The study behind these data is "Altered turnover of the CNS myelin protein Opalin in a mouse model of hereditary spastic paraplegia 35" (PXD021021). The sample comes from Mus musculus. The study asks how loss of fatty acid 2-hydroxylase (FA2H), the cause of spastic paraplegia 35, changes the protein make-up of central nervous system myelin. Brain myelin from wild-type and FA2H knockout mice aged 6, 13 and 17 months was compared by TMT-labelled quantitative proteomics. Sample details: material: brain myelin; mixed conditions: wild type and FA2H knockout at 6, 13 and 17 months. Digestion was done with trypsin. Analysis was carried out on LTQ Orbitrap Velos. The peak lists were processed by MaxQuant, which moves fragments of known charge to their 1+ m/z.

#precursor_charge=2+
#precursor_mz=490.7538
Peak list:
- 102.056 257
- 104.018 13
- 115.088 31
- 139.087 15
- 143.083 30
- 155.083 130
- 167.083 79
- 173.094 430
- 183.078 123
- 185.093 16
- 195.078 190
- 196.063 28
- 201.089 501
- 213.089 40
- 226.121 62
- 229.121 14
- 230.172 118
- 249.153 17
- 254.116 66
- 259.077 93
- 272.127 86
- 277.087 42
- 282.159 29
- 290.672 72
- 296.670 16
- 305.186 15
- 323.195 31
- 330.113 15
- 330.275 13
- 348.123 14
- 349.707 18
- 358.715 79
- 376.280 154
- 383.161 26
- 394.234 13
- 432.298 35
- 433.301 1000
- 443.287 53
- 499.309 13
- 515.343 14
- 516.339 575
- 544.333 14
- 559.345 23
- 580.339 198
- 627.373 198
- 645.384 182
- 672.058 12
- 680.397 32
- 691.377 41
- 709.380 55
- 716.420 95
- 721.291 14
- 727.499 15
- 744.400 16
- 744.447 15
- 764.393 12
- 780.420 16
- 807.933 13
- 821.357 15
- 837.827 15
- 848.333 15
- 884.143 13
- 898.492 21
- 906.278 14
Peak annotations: 376.280 [y1] | 433.301 [y2] | 580.339 [y3] | 709.380 [y4] | 780.420 [y5] | 201.089 [b2] | 272.127 [b3] | 516.339 [y3-CH4SO] | 645.384 [y4-CH4SO] | 691.377 [y4-H2O] | 716.420 [y5-CH4SO] | 183.078 [b2-H2O] | 254.116 [b3-H2O] | 383.161 [b4-H2O] | 102.056 [a1] | 173.094 [a2] | 115.088 [int(AA-CO)] | 143.083 [int(AA)] | 259.077 [int(EM[Oxidation]-H2O)] | 277.087 [int(EM[Oxidation])] | 230.172 [whole tag]
Interpretation: EAAEM[Oxidation]GK[TMT6plex]
How sure: fairly confident, 90%
Elemental formula: C37[13C]4H70N9[15N]O15S | Explained intensity: 73% | Backbone bonds with an ion: 5 of 6 | Order not fixed by the main ion series: E1-A2